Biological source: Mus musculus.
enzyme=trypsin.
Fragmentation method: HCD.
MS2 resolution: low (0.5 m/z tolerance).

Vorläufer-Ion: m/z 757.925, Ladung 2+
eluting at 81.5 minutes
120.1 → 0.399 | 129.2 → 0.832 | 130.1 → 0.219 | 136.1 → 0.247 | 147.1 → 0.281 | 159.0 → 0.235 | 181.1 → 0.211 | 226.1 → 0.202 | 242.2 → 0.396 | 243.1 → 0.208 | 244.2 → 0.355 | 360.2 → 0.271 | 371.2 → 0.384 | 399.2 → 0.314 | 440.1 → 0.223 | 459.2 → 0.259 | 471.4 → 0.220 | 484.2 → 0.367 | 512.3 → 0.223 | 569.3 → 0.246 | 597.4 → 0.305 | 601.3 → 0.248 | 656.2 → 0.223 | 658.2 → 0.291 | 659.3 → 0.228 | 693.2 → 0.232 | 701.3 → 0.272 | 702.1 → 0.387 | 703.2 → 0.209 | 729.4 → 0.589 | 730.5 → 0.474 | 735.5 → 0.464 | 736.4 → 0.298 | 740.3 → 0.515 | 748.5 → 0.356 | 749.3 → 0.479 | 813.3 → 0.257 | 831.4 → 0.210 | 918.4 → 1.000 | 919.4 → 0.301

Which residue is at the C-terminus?
Lysine [K].

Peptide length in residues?
The peptide is 14 residues long.

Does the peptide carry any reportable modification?
No.

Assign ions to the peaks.
147.1 y(1), 242.2 b(2), 360.2 y(3), 371.2 b(3), 459.2 y(4), 471.4 b(9)(2+), 484.2 b(4), 569.3 a(5), 597.4 b(5), 701.3 y(13)(2+), 702.1 y(7), 703.2 y(7) M+1, 749.3 precursor-18(2+), 813.3 b(7) or y(8)-18, 831.4 y(8), 918.4 y(9), 919.4 y(9) M+1

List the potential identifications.
1) IKELISEGADVNVK | secure, 99%

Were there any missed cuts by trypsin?
It contains 1, located after K2.